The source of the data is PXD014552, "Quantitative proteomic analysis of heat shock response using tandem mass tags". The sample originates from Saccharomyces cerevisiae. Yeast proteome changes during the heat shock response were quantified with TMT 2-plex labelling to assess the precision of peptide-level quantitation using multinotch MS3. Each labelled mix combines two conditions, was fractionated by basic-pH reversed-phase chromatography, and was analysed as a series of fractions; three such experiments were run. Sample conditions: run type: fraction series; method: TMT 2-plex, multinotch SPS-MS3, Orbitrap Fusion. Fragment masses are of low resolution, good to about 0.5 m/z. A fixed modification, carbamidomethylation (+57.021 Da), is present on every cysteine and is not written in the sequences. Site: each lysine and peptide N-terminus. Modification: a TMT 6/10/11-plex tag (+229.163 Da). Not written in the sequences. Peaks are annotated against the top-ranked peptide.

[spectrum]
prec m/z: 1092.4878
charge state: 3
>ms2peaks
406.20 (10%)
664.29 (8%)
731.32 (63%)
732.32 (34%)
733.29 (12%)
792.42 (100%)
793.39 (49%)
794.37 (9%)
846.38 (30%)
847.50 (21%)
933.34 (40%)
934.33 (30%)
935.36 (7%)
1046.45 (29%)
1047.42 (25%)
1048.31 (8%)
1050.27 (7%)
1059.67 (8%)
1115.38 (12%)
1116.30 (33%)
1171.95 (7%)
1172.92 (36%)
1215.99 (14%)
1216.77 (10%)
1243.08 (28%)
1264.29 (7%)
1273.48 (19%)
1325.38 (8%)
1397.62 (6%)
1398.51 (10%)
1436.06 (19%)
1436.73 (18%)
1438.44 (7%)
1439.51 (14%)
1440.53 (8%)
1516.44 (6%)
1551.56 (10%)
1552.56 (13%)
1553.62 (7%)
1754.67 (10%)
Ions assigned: -
ID: unknown
Precursor neutral mass: 3274.442 Da